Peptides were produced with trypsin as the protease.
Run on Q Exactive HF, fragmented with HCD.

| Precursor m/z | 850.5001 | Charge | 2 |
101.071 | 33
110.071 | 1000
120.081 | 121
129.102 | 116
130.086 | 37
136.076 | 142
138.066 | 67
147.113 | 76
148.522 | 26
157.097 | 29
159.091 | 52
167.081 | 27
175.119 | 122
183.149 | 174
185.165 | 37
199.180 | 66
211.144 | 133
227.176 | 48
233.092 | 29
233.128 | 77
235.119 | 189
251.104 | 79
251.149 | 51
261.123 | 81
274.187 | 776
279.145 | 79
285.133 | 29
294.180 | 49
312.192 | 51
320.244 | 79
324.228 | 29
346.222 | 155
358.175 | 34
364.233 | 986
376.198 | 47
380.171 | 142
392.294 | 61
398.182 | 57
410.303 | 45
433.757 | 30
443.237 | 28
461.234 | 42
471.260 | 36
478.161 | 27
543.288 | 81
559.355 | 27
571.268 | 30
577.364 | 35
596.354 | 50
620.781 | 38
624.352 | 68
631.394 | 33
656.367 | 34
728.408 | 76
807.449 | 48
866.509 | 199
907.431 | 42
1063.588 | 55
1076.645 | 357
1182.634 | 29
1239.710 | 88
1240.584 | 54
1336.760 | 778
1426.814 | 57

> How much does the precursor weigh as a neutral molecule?
Subtract 1.00728 from the m/z and multiply the result by 2: 1698.986 Da.

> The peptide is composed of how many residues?
It has 15 residues.

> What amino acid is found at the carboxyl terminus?
That is arginine (R).

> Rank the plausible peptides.
1. ILHPYPLPILPGDVR	99%

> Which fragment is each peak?
110.07 H immonium
136.08 Y immonium
175.12 y1
183.15 internal PL-CO
199.18 a2
211.14 internal PL
227.18 b2
233.13 internal PY-CO
235.12 internal HP
251.15 internal LH
261.12 internal PY
274.19 y2
324.23 internal LPI
346.22 b3-H2O
358.18 internal PYP
364.23 b3
398.18 internal HPY
433.76 y8^2
471.26 internal PYPL
543.29 y5
596.35 a5
624.35 b5
656.37 y6
728.41 y13-H2O^2
866.51 y8
1076.65 y10
1239.71 y11
1336.76 y12
1426.81 b13

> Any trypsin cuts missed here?
The peptide contains none.

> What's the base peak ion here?
That's H immonium at m/z 110.071, in other words the immonium ion of histidine.